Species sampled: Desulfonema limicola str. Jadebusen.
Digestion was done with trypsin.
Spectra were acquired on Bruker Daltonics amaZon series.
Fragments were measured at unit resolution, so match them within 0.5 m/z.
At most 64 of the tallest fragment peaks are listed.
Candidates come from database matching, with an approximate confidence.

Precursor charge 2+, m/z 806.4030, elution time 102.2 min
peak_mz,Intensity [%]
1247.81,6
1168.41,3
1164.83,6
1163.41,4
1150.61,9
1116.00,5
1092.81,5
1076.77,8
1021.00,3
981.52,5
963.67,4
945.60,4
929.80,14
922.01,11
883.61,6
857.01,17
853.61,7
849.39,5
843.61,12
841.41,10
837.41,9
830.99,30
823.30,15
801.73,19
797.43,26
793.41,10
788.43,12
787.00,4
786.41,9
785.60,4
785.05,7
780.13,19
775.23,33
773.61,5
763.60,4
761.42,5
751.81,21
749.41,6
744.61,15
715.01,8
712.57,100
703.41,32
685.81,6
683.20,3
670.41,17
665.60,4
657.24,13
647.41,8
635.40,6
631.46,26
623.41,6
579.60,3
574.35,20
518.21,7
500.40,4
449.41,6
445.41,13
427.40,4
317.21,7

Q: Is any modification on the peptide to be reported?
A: Negative.

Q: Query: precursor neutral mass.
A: First m/z − 1.00728, then × 2: 1610.791 Da.

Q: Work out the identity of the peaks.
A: 317.21 is y(3), 445.41 is y(4), 574.35 is y(5), 631.46 is y(6), 744.61 is y(7), 801.73 is y(8), 929.80 is y(9), 1076.77 is y(10), 712.57 is y(13) 2+, 449.41 is b(4), 981.52 is b(9), 427.40 is y(4)-H2O, 703.41 is y(13)-H2O 2+, 665.60 is b(6)-H2O, 793.41 is b(7)-H2O, 963.67 is b(9)-H2O, 1150.61 is b(11)-NH3, 797.43 is parent-H2O 2+

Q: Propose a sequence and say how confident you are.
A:
* TSPYSFQGLGEQGLK 0.99